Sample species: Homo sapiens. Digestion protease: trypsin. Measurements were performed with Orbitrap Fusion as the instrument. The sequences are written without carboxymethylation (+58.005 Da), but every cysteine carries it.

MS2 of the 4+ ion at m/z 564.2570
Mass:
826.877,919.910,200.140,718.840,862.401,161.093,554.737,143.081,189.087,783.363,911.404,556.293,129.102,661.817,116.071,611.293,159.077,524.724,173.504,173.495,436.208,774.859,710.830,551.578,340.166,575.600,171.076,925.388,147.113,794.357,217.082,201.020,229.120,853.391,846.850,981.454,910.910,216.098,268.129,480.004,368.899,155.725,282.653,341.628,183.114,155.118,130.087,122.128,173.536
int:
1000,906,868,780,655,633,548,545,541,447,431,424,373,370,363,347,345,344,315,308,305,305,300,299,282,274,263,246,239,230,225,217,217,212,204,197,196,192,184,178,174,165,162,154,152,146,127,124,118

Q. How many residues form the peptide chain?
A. Residue count: 21.

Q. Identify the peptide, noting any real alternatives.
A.
- STNLDASENTGNKQDDKSSDK (confidence 99%)

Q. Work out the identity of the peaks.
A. 129.102 is y1-H2O, 130.087 is y1-NH3, 147.113 is y1, 159.077 is int. AS, 161.093 is a2, 171.076 is b2-H2O, 189.087 is b2, 216.098 is int. TN, 217.082 is int. SE, 229.120 is int. LD, 282.653 is y5(2+), 340.166 is y6(2+), 436.208 is y4, 551.578 is y15(3+), 611.293 is y11(2+), 661.817 is y12(2+), 718.840 is y13(2+), 774.859 is y14-NH3(2+), 783.363 is y14(2+), 794.357 is y7, 826.877 is y15(2+), 853.391 is y16-H2O(2+), 862.401 is y16(2+), 910.910 is y17-H2O(2+), 911.404 is y17-NH3(2+), 919.910 is y17(2+)